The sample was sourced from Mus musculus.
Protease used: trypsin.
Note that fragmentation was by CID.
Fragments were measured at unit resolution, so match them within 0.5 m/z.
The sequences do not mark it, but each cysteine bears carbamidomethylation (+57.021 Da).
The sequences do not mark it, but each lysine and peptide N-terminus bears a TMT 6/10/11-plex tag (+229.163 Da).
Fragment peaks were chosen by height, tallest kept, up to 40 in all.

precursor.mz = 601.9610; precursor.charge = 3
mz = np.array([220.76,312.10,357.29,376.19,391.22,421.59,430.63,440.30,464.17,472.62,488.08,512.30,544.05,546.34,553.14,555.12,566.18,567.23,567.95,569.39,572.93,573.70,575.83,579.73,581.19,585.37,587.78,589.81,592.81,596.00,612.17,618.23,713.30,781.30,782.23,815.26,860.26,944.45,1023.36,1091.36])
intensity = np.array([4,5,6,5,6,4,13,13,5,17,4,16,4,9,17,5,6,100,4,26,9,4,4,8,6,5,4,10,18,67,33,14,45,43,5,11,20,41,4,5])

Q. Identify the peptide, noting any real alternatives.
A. AYPGYYFTGDGAHR (confident)

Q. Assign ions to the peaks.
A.
ion	m/z
y4 2+	220.76
y2	312.10
y7 2+	357.29
y8-H2O 2+	421.59
y8 2+	430.63
y4	440.30
b2	464.17
b6 2+	472.62
y9 2+	512.30
b7 2+	546.34
y5	555.12
b8-H2O 2+	587.78
prec-H2O 3+	596.00
y6	612.17
b4	618.23
y7	713.30
b5	781.30
b5 isotope	782.23
b13 2+	815.26
y8	860.26
b6	944.45
y9	1023.36
b7	1091.36

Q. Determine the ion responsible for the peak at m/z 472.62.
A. m/z 472.62 is due to b6 2+, that is, the first 6 residues (AYPGYY), charge 2+.